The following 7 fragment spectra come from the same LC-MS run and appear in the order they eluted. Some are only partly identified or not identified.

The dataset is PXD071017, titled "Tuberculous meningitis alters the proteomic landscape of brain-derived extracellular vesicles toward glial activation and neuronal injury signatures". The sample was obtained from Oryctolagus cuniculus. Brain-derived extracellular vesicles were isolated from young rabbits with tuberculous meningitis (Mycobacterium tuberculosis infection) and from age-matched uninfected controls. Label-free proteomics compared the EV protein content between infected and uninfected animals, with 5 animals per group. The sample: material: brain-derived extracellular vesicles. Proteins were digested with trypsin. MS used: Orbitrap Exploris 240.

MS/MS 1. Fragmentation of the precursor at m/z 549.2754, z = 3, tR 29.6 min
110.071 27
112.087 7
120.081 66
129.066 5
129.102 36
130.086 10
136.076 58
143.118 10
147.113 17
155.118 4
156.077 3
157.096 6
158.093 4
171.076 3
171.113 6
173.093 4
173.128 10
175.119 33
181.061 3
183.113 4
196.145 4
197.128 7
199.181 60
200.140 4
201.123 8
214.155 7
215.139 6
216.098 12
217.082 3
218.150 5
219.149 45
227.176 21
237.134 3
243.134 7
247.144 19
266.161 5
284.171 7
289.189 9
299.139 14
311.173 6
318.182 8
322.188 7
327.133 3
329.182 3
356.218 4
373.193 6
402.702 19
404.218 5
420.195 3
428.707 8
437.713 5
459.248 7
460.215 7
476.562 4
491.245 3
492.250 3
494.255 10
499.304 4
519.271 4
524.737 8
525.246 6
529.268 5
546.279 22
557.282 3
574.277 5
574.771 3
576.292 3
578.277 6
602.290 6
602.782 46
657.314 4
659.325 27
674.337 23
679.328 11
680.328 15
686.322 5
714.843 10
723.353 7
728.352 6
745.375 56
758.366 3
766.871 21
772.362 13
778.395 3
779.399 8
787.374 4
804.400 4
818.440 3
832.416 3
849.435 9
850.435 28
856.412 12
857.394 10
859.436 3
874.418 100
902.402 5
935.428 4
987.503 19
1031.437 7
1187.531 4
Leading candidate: LSQIGVEN(deam)TEENRR (0.99)
Modified residues: deamidation on N8
Error: -1.4 ppm
Ions assigned: {"y1": 175.119, "y6": 804.400, "y6++": 402.702, "y7++": 460.215, "y8++": 524.737, "y9++": 574.277, "y10++": 602.782, "y11++": 659.325, "y12++": 723.353, "y13++": 766.871, "b2": 201.123, "b3": 329.182, "y1-NH3": 158.093, "y4-NH3": 557.282, "y5-NH3": 686.322, "y6-NH3": 787.374, "y7-NH3": 902.402, "y8-NH3": 1031.437, "y10-NH3": 1187.531, "y12-NH3++": 714.843, "b2-H2O": 183.113, "b3-H2O": 311.173, "a2": 173.128, "Imm-R-NH3": 112.087}

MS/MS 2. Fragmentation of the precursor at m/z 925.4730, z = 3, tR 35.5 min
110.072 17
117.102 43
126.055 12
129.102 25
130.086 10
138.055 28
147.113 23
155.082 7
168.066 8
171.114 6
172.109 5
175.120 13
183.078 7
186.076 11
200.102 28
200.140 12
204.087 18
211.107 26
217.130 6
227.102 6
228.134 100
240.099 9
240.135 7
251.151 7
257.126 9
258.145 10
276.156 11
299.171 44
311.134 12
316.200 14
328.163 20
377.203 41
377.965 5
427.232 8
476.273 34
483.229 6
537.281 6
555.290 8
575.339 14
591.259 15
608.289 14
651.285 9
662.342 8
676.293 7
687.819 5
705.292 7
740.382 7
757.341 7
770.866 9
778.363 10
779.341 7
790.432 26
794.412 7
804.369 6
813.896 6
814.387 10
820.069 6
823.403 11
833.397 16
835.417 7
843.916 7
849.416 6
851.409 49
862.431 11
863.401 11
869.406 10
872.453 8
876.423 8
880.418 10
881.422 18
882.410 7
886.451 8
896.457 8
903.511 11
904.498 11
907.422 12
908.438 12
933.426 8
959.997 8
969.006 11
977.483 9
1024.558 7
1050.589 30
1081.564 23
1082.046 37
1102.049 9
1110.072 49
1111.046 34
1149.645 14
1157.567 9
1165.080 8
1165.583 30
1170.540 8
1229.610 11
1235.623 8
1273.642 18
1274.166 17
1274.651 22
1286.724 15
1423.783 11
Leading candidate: VQAQQGPEQQQQHHVFISQVVTEK via the M+1 peak (0.99)
Modified residues: none
Ions assigned: {"y1": 147.113, "y2": 276.156, "y3": 377.203, "y4": 476.273, "y5": 575.339, "y7": 790.432, "y8": 903.511, "y9": 1050.589, "y10": 1149.645, "y11": 1286.724, "y12": 1423.783, "y18++": 1081.564, "y19++": 1110.072, "y22++": 1273.642, "b2": 228.134, "b3": 299.171, "b4": 427.232, "b5": 555.290, "b15++": 862.431, "y1-H2O": 129.102, "y1-NH3": 130.086, "y2-H2O": 258.145, "y16-NH3++": 959.997, "y20-H2O++": 1165.080, "y20-NH3++": 1165.583, "y21-NH3++": 1229.610, "b2-NH3": 211.107, "b5-H2O": 537.281, "b14-NH3++": 804.369, "a2": 200.140, "int. GP": 155.082, "int. QA-CO": 172.109, "int. QA": 200.102, "int. PE": 227.102, "int. QQ": 257.126, "int. QAQ": 328.163, "Imm-H": 110.072}

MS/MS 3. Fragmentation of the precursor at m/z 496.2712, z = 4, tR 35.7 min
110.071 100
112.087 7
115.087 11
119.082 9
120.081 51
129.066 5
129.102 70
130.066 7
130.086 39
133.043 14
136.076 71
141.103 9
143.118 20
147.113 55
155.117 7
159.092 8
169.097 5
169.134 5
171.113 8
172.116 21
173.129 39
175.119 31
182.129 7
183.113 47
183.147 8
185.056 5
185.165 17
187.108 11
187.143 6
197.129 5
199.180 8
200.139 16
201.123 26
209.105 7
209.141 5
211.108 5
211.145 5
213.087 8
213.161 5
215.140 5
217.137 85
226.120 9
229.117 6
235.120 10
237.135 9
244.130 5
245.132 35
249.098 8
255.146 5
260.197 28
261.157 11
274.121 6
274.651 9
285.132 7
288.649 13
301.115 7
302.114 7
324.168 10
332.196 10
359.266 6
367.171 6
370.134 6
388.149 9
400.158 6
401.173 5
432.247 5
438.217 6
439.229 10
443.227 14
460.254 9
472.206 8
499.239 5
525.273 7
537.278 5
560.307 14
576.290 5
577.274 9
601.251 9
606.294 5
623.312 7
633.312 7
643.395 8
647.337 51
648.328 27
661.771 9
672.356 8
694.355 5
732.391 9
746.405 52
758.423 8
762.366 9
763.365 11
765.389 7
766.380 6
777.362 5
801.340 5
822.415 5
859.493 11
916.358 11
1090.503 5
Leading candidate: SLPHENKPLSLAAYQANK via the M+1 peak (0.90)
Modified residues: none
Ions assigned: {"y1": 147.113, "y2": 261.157, "y3": 332.196, "y4": 460.254, "y5": 623.312, "y6": 694.355, "y7": 765.389, "b2": 201.123, "y1-H2O": 129.102, "y1-NH3": 130.086, "y2-NH3": 244.130, "y4-NH3": 443.227, "y5-NH3": 606.294, "b2-H2O": 183.113, "a2": 173.129, "Imm-H": 110.071, "Imm-Y": 136.076}

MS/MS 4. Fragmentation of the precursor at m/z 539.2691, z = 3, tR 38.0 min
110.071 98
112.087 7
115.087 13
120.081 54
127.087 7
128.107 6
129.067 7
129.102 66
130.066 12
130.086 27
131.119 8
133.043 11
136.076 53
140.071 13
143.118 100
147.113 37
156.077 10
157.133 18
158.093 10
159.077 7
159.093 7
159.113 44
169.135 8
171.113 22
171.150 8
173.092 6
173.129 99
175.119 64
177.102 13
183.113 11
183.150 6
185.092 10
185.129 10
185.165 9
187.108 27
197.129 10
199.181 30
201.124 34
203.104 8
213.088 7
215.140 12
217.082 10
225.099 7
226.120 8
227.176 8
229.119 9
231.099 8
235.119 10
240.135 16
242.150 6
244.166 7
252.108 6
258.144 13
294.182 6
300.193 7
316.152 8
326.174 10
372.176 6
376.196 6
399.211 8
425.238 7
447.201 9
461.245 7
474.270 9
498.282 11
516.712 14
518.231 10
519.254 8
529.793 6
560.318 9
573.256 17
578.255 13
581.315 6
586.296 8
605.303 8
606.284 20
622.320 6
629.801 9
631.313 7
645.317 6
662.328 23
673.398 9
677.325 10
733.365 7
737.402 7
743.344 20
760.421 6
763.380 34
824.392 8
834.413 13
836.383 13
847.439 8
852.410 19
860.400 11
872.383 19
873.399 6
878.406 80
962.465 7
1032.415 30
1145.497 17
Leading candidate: GISVILC(cam)EHSNTER via the M+1 peak (0.99)
Modified residues: carbamidomethylation on C7
Ions assigned: {"y1": 175.119, "y4": 519.254, "y5": 606.284, "y6": 743.344, "y6++": 372.176, "y7": 872.383, "y8": 1032.415, "y8++": 516.712, "y9": 1145.497, "y9++": 573.256, "y10++": 629.801, "b2": 171.113, "b3": 258.144, "y1-NH3": 158.093, "b3-H2O": 240.135, "a2": 143.118, "int. ISV": 300.193, "Imm-H": 110.071, "Imm-R-NH3": 112.087, "Imm-C(cam)": 133.043}

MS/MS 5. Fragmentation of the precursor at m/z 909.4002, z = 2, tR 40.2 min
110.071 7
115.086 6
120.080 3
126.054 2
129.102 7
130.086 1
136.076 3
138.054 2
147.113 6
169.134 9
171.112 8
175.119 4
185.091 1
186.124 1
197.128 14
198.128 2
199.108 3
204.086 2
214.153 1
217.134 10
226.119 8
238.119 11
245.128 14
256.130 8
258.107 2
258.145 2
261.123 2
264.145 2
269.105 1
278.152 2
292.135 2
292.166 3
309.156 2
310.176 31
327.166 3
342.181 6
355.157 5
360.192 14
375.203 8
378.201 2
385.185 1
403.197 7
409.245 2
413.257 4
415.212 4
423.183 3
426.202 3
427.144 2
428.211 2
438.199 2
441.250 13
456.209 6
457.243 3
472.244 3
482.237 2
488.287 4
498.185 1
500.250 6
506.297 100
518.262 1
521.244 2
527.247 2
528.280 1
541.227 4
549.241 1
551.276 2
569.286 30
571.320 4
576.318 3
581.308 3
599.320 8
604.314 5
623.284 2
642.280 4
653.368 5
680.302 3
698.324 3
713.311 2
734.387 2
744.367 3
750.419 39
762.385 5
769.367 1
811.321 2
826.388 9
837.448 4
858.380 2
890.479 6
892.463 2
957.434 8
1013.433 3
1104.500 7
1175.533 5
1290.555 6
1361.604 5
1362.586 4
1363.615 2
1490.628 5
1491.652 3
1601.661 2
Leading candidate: TPQEADAFMGAEPGHMK via the M+1 peak (0.99)
Modified residues: none
Ions assigned: {"y1": 147.113, "y2": 278.152, "y3": 415.212, "y5": 569.286, "y6": 698.324, "y7": 769.367, "y8": 826.388, "y9": 957.434, "y10": 1104.500, "y11": 1175.533, "y12": 1290.555, "y13": 1361.604, "y14": 1490.628, "y16++": 858.380, "b2": 199.108, "b3": 327.166, "b4": 456.209, "b5": 527.247, "b6": 642.280, "b7": 713.311, "y1-H2O": 129.102, "y1-NH3": 130.086, "y2-NH3": 261.123, "y15-NH3": 1601.661, "b3-H2O": 309.156, "b4-H2O": 438.199, "a2": 171.112, "int. ADA": 258.107, "int. PGHM": 423.183, "int. PQEAD": 541.227, "Imm-H": 110.071, "Imm-F": 120.080}

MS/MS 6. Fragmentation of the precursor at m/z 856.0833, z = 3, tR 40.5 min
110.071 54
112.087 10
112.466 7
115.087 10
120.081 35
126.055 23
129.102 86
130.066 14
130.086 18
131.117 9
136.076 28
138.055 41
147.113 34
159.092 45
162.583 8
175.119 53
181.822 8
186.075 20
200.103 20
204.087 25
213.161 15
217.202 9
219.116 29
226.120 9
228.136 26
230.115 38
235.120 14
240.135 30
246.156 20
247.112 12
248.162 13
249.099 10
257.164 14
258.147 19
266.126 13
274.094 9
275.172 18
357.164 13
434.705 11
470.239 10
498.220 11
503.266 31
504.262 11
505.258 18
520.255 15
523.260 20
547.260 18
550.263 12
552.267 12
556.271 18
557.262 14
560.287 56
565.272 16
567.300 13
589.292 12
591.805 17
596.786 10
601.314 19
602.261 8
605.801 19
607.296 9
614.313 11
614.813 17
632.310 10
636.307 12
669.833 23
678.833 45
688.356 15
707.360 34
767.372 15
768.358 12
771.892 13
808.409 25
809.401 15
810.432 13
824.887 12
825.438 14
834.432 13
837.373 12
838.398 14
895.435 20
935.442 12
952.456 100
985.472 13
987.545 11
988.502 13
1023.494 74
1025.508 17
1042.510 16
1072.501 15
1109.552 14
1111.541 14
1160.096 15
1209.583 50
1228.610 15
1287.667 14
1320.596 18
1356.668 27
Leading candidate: EKHQPHEVGSVQWAGSTFGPMQK via the M+1 peak (0.99)
Modified residues: none
Ions assigned: {"y1": 147.113, "y2": 275.172, "y4": 503.266, "y5": 560.287, "y6": 707.360, "y7": 808.409, "y8": 895.435, "y9": 952.456, "y10": 1023.494, "y11": 1209.583, "b2": 258.147, "b4": 523.260, "b8": 985.472, "b9": 1042.510, "b10++": 565.272, "b11": 1228.610, "b11++": 614.813, "b12": 1356.668, "b12++": 678.833, "y1-H2O": 129.102, "y1-NH3": 130.086, "y9-NH3": 935.442, "y11-NH3++": 596.786, "y12-NH3": 1320.596, "b2-H2O": 240.135, "b4-H2O": 505.258, "b7-H2O++": 434.705, "b10-H2O": 1111.541, "b10-H2O++": 556.271, "b11-H2O++": 605.801, "b12-H2O++": 669.833, "int. QP": 226.120, "int. VQ": 228.136, "int. PH": 235.120, "int. HQ": 266.126, "int. PHEVG": 520.255, "Imm-H": 110.071, "Imm-F": 120.081, "Imm-W": 159.092}

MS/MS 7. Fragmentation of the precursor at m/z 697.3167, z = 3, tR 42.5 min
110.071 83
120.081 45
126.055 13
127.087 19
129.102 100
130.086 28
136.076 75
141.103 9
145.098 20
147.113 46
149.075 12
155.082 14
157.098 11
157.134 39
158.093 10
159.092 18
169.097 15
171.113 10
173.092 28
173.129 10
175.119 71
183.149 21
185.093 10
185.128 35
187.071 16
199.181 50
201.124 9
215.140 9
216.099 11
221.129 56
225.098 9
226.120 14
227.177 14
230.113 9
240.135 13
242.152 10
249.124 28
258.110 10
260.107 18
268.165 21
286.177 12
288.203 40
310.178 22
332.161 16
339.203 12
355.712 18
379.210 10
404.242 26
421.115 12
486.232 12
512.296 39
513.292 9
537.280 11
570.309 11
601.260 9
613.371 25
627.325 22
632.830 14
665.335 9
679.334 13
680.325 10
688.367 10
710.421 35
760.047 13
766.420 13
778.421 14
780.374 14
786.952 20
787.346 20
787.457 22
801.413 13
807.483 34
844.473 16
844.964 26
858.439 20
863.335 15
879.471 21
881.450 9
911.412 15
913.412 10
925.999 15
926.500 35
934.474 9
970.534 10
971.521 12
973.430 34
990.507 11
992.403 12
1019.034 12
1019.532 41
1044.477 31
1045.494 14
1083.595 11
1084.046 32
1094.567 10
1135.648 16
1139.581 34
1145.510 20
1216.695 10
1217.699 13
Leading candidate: IINN(deam)GHSFNVEFDDSHDK via the M+1 peak (0.40); alternatively IINNGHSFN(deam)VEFDDSHDK via the M+1 peak (0.05); alternatively IIN(deam)NGHSFNVEFDDSHDK via the M+1 peak (0.05); alternatively IINNGHSFNVEFDDSHDK via the M+2 peak (0.05)
The 1 Da shift has two readings: isotope or deamidation.
Ions assigned (best match): {"y1": 147.113, "y4": 486.232, "y5": 601.260, "y8": 992.403, "b2": 227.177, "y1-H2O": 129.102, "y1-NH3": 130.086, "a2": 199.181, "Imm-H": 110.071, "Imm-F": 120.081}